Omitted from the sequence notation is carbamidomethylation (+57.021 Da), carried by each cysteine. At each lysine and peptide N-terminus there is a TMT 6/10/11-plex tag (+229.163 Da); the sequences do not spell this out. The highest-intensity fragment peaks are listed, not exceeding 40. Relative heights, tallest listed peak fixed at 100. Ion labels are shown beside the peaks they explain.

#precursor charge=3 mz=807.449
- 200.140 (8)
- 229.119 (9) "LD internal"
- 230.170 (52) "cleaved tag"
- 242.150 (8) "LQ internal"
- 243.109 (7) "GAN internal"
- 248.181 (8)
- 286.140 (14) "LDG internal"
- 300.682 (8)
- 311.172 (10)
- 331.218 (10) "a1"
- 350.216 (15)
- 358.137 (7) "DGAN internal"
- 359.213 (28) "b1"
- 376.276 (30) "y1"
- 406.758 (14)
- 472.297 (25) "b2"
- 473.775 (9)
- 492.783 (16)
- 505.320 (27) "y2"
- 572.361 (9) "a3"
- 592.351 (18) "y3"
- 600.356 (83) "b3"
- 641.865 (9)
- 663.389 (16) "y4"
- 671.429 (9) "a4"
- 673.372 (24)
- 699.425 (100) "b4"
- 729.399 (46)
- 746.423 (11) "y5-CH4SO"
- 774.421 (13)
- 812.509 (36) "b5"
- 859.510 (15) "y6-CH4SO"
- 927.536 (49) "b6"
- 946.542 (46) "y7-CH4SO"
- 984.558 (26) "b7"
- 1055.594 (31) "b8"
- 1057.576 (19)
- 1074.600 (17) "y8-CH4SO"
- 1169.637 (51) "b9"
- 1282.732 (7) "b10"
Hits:
1. ELQVLDGANIQSIM[+15.9949]ASEK (confidence 90%)
Formula: C98[13C]8H180N24[15N]2O35S | Calculated mass: 2419.3034 Da | Protein match: Exocyst complex component 1 (EXOC1, Q9NV70) | Organism: Homo sapiens

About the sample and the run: Sample organism: Homo sapiens. Conditions of this sample: material: lung tissue; clinical group: never-smoker lung adenocarcinoma without EGFR or ALK alteration; extract: tryptic peptides, high-pH reversed-phase fraction, global proteome; fraction: 16. The sample was digested using trypsin. MS instrument: Q Exactive | fragmentation: HCD.